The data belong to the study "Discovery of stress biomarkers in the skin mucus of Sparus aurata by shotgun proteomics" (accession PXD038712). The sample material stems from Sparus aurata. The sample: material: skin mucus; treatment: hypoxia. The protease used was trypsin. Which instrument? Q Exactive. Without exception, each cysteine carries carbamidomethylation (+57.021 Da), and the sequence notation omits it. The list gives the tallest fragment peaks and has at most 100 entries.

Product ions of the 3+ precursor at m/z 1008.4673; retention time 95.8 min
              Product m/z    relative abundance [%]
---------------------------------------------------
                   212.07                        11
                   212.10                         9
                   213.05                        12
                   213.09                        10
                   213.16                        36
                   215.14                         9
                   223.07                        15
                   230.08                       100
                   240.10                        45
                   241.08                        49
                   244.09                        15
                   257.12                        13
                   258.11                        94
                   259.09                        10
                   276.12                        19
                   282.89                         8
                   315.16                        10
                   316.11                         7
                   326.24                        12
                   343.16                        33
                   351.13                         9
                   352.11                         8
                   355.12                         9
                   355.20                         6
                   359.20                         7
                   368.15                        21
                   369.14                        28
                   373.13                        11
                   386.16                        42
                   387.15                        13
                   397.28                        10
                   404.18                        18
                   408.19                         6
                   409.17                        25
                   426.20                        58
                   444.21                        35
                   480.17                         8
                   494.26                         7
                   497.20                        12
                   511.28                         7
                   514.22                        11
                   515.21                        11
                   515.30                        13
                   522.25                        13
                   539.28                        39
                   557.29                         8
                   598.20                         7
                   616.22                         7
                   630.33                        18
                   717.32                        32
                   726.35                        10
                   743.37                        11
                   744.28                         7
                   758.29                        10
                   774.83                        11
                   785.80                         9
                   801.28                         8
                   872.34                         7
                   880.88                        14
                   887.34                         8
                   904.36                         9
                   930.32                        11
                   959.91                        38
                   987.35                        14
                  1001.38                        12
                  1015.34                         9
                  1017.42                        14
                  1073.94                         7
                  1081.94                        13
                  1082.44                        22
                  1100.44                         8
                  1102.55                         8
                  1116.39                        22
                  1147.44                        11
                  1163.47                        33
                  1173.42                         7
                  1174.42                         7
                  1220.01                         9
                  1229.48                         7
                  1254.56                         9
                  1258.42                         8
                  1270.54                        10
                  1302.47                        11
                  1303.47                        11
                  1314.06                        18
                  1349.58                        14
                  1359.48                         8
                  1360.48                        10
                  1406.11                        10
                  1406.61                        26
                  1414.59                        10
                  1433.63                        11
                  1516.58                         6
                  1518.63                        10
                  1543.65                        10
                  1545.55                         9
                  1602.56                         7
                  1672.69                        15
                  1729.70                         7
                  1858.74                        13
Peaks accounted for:
y3 359.20
y4 515.30
y5 630.33
y12 1433.63
y12 2+ 717.32
y13 2+ 774.83
y15 2+ 880.88
y17 2+ 959.91
y18 2+ 1017.42
y19 2+ 1081.94
y20 2+ 1163.47
y21 2+ 1220.01
y22 2+ 1270.54
y23 2+ 1314.06
y24 2+ 1349.58
y25 2+ 1406.11
b2 213.16
b3 326.24
b4 397.28
y19 2+ iso1 1082.44
y25 2+ iso1 1406.61
Possible identities:
- LVIASTLYEDGTPDDGEYNPQDDRPSR (0.99)
PTMs: none | Formula: C128H195N35O50 | Share of listed intensity explained: 23% | Bond coverage: 15 of 26 | Taxon: Sparus aurata | Observed mass: 3022.380 Da | Order not fixed by the main ion series: L1-V2, G11-T12, P13-D14, G16-D22, P25-R27